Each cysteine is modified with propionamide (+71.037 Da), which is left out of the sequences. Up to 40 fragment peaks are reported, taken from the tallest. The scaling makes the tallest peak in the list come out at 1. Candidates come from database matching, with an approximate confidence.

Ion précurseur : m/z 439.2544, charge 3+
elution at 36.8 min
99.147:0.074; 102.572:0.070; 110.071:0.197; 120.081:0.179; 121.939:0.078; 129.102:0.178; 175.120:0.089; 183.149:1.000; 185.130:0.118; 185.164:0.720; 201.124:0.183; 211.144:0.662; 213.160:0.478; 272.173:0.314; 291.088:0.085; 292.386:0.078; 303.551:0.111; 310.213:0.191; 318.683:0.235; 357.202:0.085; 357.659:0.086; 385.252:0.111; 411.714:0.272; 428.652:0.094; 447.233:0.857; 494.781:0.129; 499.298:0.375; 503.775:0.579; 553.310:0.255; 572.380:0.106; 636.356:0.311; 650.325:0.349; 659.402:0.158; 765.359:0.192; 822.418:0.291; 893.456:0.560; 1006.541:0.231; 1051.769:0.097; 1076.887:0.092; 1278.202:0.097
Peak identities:
175.120,y1
272.173,y2
385.252,y3
499.298,y4
636.356,y5
318.683,y5²⁺
822.418,y7
411.714,y7²⁺
893.456,y8
447.233,y8²⁺
1006.541,y9
503.775,y9²⁺
553.310,y10²⁺
211.144,b2
310.213,b3
183.149,a2
185.130,int. IA
185.164,int. LV-CO
213.160,int. LV
110.071,H immonium
ID: PLVIAGEHNIPR
Confidence in the match: confident, 99%
Molecular formula: C59H98N18O16 | Explained intensity: 76% | Cleavages seen: 9 of 11 | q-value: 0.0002 | Measured neutral mass: 1314.741 Da | Specificity: one end was not made by the enzyme | Residues whose order the peaks leave open: P1-L2, G6-E7

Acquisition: Source species: Bos taurus. Sample details: strain: German Holstein; material: kidney cortex and medulla; medium: total mixed ration, 15% crude protein. Proteins were cut into peptides with trypsin. Data were collected on Q Exactive HF.